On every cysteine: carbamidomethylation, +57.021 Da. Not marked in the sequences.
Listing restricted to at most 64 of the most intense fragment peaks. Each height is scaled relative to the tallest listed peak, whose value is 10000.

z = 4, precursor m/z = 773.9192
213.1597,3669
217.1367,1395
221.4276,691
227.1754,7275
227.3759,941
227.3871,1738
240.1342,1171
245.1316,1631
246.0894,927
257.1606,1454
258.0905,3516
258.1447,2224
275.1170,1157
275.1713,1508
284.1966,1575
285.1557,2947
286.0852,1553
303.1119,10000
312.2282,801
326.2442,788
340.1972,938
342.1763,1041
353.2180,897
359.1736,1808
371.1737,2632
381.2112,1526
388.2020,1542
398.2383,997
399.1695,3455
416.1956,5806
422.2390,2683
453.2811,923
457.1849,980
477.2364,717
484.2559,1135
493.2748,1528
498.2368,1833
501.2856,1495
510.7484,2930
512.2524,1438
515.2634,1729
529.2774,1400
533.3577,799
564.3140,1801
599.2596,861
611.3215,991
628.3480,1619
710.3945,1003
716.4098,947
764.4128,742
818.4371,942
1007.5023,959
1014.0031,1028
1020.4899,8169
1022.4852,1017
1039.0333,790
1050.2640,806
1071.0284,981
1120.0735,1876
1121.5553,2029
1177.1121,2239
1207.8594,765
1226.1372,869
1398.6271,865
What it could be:
1. LLGNMIVIVLGHHLGKEFTPCAQAAFQK (confidence 90%)
Modifications: only the fixed ones
Elemental formula: C141H226N38O36S2
Calculated mass: 3091.6463 Da
Precursor error: +0.4 ppm
Intensity explained: 56%
Neutral mass: 3091.648 Da
Residues whose order the peaks leave open: V7-I8, V9-L10, G11-T19, P20-Q23, Q27-K28
Identified fragments:
303.1119 → int. GNM
1020.4899 → y9
227.1754 → b2
416.1956 → int. LGNM
285.1557 → int. LGN
510.7484 → y9^2
422.2390 → y3
258.1447 → y2-NH3
1120.0735 → y20^2
359.1736 → int. NMI
564.3140 → y5
284.1966 → b3
493.2748 → y4
381.2112 → b4-NH3
275.1713 → y2
501.2856 → a5
257.1606 → y2-H2O
512.2524 → b5-NH3
529.2774 → b5
342.1763 → int. AQAA
1014.0031 → y18^2
398.2383 → b4
457.1849 → int. PCAQ
1226.1372 → y22^2
599.2596 → int. PCAQAA
312.2282 → int. VIV
326.2442 → int. IVI

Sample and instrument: The sample was sourced from Rattus norvegicus. Sample details: strain: Wistar; material: cerebrospinal fluid extracellular vesicles; extract: size-exclusion EV isolation, RIPA lysis, tryptic digest. The peptides result from digestion with trypsin. Acquisition was done on Q Exactive HF-X.